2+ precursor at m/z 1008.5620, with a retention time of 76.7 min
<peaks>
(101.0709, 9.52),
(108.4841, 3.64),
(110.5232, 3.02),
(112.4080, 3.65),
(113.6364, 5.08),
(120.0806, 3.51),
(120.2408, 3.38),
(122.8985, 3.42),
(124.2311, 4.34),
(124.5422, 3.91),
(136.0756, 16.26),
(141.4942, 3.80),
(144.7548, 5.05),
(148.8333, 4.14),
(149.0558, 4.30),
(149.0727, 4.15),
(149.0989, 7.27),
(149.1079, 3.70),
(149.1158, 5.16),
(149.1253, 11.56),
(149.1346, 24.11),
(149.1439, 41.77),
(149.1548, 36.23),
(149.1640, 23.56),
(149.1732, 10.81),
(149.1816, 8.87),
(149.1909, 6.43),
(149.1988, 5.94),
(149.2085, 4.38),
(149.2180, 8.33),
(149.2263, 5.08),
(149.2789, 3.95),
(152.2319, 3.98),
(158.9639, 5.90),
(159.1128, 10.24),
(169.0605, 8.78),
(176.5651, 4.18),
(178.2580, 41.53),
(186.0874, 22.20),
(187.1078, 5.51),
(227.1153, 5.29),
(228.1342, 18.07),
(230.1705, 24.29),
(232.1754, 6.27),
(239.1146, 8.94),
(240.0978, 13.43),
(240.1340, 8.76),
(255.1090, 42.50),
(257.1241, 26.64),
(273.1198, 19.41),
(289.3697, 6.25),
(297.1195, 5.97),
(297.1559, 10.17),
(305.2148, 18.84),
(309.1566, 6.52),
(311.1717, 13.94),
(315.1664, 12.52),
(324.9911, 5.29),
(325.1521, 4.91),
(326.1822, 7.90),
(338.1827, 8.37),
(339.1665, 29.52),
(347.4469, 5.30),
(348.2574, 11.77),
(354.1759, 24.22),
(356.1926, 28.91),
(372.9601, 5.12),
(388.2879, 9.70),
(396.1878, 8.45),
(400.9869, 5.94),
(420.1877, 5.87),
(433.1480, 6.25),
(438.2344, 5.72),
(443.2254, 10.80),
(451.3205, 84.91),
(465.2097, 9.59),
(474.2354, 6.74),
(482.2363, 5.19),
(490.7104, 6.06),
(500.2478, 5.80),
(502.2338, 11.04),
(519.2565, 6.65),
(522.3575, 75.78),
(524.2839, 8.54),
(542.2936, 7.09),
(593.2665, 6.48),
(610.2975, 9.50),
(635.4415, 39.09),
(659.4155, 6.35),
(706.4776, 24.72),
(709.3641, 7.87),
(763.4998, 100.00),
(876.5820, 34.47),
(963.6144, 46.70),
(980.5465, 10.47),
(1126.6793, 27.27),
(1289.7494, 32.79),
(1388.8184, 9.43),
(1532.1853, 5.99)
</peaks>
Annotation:
101.07 immonium Q
136.08 immonium Y
159.11 int SV-CO
169.06 b2-NH3
186.09 b2
187.11 int SV
228.13 int VQ
255.11 b3-H2O
257.12 int QQ
273.12 b3
297.16 int QSV-H2O
305.21 intact tag
315.17 int QSV
354.18 b4-H2O
356.19 int VQQ
443.23 int QSVQ
451.32 y1
482.24 b5-H2O
500.25 b5
519.26 int QQVY
522.36 y2
610.30 b6-H2O
635.44 y3
706.48 y4
709.36 b7-H2O
763.50 y5
876.58 y6
963.61 y7
1126.68 y8
1289.75 y9
1388.82 y10
Sequence: GQSVQQVYYSIGALAK(+304.21)
ID confidence: 0.99
Modifications: a TMTpro tag on K16
Chemical formula: C85[13C]7H147N21[15N]2O27
Calculated monoisotopic mass: 2015.1012 Da
Error: +4.1 ppm
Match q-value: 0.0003
Protein's organism: Mus musculus

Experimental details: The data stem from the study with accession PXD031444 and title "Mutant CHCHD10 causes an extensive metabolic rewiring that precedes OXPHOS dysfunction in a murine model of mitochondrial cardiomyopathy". Organism(s): Mus musculus. Proteins were digested with trypsin. Peptides were fragmented with HCD and the spectra were recorded on Orbitrap Fusion Lumos.